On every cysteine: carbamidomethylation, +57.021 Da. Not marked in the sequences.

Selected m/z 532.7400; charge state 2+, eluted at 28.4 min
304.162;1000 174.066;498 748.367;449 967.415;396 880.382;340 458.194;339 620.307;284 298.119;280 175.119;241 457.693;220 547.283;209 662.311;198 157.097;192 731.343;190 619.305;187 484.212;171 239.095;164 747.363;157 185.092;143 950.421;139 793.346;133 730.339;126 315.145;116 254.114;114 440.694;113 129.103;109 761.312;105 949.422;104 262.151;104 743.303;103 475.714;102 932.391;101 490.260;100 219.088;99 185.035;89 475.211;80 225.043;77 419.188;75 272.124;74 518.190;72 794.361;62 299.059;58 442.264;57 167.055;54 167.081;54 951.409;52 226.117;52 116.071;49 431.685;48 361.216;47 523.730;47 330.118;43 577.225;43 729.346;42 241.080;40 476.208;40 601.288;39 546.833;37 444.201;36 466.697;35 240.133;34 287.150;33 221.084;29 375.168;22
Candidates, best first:
1. PSSMDKDER	0.99
Modifications: none
Calculated monoisotopic mass: 1063.4604 Da
Intensity explained: 44%
Bonds covered: 8 of 8
Fragment matches:
157.097 → a2
167.081 → b2-H2O
175.119 → y1
185.092 → b2
254.114 → b3-H2O
272.124 → b3
304.162 → y2
375.168 → internal MDK
419.188 → y3
431.685 → y7-H2O++
440.694 → y7++
484.212 → y8++
518.190 → b5
523.730 → precursor-H2O++
547.283 → y4
662.311 → y5
743.303 → b7-H2O
761.312 → b7
793.346 → y6
880.382 → y7
967.415 → y8

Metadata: Species of origin: Homo sapiens. Ions fragmented via HCD.